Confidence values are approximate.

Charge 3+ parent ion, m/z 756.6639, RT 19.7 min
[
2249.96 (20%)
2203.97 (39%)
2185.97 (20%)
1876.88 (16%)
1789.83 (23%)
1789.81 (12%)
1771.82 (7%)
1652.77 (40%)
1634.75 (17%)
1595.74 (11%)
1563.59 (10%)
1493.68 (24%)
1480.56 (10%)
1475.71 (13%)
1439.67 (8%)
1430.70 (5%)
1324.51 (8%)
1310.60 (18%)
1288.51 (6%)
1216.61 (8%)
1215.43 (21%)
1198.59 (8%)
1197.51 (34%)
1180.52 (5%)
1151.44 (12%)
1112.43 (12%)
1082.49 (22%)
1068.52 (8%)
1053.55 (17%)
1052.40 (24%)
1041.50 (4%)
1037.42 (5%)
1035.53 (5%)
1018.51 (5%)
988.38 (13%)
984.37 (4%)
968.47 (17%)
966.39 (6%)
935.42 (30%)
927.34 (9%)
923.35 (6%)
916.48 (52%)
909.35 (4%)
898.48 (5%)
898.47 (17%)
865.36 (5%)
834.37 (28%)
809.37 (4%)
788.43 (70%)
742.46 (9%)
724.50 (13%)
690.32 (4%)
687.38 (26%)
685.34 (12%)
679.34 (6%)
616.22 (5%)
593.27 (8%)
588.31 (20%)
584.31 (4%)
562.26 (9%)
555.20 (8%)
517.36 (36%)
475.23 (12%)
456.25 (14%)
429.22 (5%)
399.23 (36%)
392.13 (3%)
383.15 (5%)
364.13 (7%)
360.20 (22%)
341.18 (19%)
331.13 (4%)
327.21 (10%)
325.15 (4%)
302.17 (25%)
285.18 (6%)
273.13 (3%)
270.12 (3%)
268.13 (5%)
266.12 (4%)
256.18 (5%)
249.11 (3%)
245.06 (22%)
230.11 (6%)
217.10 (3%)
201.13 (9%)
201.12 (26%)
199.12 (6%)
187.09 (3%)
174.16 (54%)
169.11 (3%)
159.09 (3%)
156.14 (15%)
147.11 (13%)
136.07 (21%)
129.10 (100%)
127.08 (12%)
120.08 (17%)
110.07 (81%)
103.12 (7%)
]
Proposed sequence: M(+15.99)N(-17.03)FSHGSYEYHQTVLDNAR [more likely than not, 75%]
Observed mass: 2266.970 Da
Labelled peaks:
m/z 360.20: y3
m/z 475.23: y4
m/z 588.31: y5
m/z 687.38: y6
m/z 788.43: y7
m/z 916.48: y8
m/z 1053.55: y9
m/z 1216.61: y10
m/z 1595.74: y13
m/z 1652.77: y14
m/z 1789.83: y15
m/z 1876.88: y16
m/z 245.06: b2
m/z 392.13: b3
m/z 616.22: b5
m/z 923.35: b8
m/z 1052.40: b9
m/z 1215.43: b10
m/z 1480.56: b12
m/z 898.48: y8-H2O
m/z 1035.53: y9-H2O
m/z 1198.59: y10-H2O
m/z 1634.75: y14-H2O
m/z 1771.82: y15-H2O
m/z 988.38: b9-CH4SO
m/z 1151.44: b10-CH4SO
m/z 1288.51: b11-CH4SO
m/z 1563.59: b13-H2O
m/z 364.13: a3
m/z 110.07: Imm-H
m/z 120.08: Imm-F
m/z 136.07: Imm-Y

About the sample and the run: Digestion: trypsin.